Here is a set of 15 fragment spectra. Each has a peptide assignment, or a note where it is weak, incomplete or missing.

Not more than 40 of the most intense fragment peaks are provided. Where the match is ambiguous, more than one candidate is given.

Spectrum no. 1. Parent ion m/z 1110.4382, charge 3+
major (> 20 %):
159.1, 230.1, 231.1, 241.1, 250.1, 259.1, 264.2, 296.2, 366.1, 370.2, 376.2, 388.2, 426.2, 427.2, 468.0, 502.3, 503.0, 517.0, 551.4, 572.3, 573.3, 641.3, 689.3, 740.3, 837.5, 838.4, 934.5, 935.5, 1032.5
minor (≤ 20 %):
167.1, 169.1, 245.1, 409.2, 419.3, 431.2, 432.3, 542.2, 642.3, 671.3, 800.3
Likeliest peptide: none found

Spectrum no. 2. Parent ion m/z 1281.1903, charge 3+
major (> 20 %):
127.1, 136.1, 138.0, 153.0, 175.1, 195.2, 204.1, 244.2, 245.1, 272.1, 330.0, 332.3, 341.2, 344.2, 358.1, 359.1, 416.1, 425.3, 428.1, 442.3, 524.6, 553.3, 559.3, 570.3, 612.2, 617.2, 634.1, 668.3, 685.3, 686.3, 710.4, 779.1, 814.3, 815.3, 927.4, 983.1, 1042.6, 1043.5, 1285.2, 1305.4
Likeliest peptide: unknown

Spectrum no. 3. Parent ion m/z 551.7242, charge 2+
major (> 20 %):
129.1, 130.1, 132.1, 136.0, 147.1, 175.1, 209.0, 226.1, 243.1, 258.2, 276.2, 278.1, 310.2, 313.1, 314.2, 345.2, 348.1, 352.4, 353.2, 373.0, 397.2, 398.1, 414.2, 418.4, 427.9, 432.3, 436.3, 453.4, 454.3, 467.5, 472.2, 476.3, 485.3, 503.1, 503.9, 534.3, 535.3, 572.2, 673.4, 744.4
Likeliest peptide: NQATSASS[+79.9663]EK - 0.65; NQATSAS[+79.9663]SEK - 0.30
Positional isomers that this scan does not fully resolve.
Fragment annotation under the best match: y1-18 (129.1), y1 (147.1), b2-17 (226.1), b2 (243.1), y2-18 (258.2), y2 (276.2), b3 (314.2), y3-98 (345.2), b4-18 (397.2), y4-98 (432.3), b5-17 (485.3), precursor-98^2 (503.1)

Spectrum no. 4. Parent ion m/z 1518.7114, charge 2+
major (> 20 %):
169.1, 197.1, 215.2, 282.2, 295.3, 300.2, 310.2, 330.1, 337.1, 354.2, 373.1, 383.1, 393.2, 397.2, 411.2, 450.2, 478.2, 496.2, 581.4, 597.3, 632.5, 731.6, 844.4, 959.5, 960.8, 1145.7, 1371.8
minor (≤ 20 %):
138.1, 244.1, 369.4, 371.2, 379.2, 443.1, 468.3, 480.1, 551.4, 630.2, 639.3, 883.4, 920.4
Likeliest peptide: none found

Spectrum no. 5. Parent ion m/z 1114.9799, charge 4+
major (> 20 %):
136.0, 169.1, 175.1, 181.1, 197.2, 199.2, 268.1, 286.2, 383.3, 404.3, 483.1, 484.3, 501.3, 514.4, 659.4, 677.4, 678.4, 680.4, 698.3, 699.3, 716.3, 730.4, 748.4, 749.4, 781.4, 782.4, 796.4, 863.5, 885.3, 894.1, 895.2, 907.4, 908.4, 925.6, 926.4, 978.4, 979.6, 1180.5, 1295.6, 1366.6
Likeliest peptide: no peptide assigned

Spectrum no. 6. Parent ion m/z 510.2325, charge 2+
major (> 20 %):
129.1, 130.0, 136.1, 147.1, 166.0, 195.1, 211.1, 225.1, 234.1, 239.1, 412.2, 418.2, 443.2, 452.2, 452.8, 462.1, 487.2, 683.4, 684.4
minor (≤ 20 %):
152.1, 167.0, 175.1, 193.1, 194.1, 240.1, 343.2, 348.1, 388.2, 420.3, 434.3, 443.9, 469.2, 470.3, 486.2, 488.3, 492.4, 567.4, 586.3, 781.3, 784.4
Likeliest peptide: HTPVS[+79.9663]PSSK - 0.90; HTPVSPS[+79.9663]SK - 0.05
Positional isomers that this scan does not fully resolve.
Fragment annotation under the best match: y1-18 (129.1), y1 (147.1), a2 (211.1), y2 (234.1), b2 (239.1), b8-98^2 (388.2), y4 (418.2), y5-98 (487.2), y5-98+i (488.3), y6-98 (586.3), y7-98 (683.4), y7 (781.3), y8-98 (784.4)

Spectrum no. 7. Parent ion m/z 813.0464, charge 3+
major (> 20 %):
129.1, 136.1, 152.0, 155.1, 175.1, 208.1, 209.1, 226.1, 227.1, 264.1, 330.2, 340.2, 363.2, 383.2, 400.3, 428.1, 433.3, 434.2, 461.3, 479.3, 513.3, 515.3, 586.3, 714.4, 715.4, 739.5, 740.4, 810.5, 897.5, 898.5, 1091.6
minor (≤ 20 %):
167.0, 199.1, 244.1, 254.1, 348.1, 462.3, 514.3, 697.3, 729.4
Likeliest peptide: no reliable match

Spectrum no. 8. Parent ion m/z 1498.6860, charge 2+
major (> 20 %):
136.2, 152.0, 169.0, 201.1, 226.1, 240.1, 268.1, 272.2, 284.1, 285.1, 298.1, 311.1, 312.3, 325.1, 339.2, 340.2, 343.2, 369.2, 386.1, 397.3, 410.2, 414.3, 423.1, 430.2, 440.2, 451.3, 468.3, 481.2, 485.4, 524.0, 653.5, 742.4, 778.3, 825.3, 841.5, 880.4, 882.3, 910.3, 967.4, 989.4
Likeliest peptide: no peptide assigned

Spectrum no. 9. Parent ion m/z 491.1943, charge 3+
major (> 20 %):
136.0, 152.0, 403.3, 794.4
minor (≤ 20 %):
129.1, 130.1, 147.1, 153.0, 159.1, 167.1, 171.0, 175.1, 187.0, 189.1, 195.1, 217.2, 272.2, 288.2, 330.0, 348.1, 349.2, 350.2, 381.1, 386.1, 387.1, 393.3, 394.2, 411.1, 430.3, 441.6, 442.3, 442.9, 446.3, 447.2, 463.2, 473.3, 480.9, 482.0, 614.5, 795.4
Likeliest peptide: TDVS[+79.9663]PPS[+79.9663]PQMPR - 0.95
Fragment annotation: y1 (175.1), a2 (189.1), b2 (217.2), y2 (272.2), a3 (288.2), y3 (403.3), y7-98 (794.4)

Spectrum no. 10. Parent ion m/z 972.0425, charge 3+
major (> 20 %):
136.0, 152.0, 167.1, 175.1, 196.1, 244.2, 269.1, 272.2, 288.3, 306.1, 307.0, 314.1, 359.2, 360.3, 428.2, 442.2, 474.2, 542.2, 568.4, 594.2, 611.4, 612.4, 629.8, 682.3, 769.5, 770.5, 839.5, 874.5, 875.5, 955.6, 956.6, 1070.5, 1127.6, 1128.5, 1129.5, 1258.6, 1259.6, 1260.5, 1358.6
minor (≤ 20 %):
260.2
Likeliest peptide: TSPSEGAMANDES[+79.9663]AEVMGDGESAHDSPR - 0.45; TS[+79.9663]PSEGAMANDESAEVMGDGESAHDSPR - 0.30; TSPS[+79.9663]EGAMANDESAEVMGDGESAHDSPR - 0.10
Positional isomers that this scan does not fully resolve.
Fragment annotation under the best match: y1 (175.1), y2 (272.2), y3 (359.2), y3+i (360.3), y4 (474.2), y5-17 (594.2), y5 (611.4), y12^2 (629.8), y6 (682.3), y7 (769.5), y7+i (770.5), y9 (955.6), y9+i (956.6), y10 (1070.5), y11 (1127.6), y11+i (1128.5), y12 (1258.6), y12+i (1259.6)

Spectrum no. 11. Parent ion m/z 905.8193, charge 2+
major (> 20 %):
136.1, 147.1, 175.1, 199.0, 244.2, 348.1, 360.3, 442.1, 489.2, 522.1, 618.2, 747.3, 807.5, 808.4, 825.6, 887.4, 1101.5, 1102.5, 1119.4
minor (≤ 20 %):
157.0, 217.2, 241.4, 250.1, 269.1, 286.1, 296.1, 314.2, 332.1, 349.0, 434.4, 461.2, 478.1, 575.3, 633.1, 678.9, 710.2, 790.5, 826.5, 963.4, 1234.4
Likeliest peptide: no peptide assigned

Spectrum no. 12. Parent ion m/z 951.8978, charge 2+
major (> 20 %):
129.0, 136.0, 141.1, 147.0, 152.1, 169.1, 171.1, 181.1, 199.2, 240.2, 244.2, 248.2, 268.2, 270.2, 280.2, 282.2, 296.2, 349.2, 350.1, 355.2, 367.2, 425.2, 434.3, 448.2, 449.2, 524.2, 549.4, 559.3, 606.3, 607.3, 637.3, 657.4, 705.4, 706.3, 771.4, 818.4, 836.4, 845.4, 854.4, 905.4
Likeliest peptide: ISQS[+79.9663]EDEESIVGDGETK - 0.65; IS[+79.9663]QSEDEESIVGDGETK - 0.30
Positional isomers that this scan does not fully resolve.
Fragment annotation under the best match: y1-18 (129.0), y1 (147.0), y2 (248.2), y4 (434.3), y5 (549.4), y6 (606.3), y7 (705.4), y7+i (706.3), b7-98 (771.4), y8 (818.4), y9 (905.4)

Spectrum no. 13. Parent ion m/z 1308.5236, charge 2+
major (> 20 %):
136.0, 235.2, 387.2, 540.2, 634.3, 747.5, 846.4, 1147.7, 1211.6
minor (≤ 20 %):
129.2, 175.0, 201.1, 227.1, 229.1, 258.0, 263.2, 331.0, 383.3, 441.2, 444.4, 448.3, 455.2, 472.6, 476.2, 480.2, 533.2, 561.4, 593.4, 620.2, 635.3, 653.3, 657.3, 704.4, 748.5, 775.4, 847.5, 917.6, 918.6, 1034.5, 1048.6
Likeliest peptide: no confident match

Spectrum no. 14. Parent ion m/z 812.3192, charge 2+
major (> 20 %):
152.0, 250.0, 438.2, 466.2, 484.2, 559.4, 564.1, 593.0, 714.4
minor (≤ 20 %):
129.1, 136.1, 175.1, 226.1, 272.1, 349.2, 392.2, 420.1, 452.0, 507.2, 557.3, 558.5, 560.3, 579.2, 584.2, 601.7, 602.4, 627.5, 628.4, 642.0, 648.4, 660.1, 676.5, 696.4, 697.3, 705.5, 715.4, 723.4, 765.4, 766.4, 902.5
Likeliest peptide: SSS[+79.9663]PGQHHS[+79.9663]PLSSR - 0.55; S[+79.9663]SSPGQHHS[+79.9663]PLSSR - 0.25; SS[+79.9663]SPGQHHS[+79.9663]PLSSR - 0.15
Positional isomers that this scan does not fully resolve.
Fragment annotation under the best match: b2 or y1 (175.1), y3 (349.2), y8-98^2 (452.0), b9-98^2 (484.2), y5 (559.4), y5+i (560.3), y11-98^2 (593.0), y11^2 (642.0), y7-98 (765.4), y7-98+i (766.4), y8-98 (902.5)

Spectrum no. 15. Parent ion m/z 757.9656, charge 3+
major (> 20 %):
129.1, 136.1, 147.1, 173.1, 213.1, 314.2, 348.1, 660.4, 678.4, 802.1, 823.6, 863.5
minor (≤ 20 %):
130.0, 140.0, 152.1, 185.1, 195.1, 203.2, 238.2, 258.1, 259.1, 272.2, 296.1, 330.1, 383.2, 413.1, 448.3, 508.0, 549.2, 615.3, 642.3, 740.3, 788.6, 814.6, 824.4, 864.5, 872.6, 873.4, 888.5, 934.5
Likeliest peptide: unassigned

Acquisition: Taxon: Mus musculus. MS/MS acquired on Orbitrap Fusion Lumos. Fragment masses are of low resolution, good to about 0.5 m/z.